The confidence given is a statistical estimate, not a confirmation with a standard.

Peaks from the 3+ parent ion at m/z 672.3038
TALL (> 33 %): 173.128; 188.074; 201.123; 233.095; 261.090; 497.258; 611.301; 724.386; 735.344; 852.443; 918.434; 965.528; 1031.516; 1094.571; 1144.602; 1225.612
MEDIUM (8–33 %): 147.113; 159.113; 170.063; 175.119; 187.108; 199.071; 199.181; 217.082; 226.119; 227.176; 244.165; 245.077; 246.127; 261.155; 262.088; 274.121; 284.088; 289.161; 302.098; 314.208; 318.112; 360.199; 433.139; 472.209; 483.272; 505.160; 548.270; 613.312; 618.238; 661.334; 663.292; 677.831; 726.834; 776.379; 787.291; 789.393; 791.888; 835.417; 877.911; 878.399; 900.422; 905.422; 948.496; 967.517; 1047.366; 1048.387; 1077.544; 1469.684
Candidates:
1) MEGDLN[Deamidated]EMEIQLNHANR, 99%
Elemental formula: C81H131N25O31S2
Mass error: +0.6 ppm
Explained intensity: 57%
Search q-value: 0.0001
Stretches of unproven order: M1-E2
Ions assigned:
852.443 y7
233.095 a2
724.386 y6
261.090 b2
611.301 y5
965.528 y8
735.344 y12^2
1094.571 y9
1225.612 y10
497.258 y4
360.199 y3
613.312 y10^2
835.417 y7-17
433.139 b4
791.888 y13^2
677.831 y11^2
1469.684 y12
175.119 y1
289.161 y2
302.098 int EGD
877.911 y15^2
245.077 int N[Deamidated]E
505.160 int N[Deamidated]EME
284.088 int EGD-18
318.112 b3
726.834 y12-17^2
217.082 int N[Deamidated]E-28
1077.544 y9-17
483.272 y8^2
948.496 y8-17

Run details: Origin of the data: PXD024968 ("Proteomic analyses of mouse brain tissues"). The sample analysed here came from Mus musculus. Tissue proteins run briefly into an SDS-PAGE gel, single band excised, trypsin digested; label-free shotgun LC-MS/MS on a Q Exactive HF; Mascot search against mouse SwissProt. The proteins had been digested by trypsin. MS instrument: Q Exactive HF | fragmentation: HCD.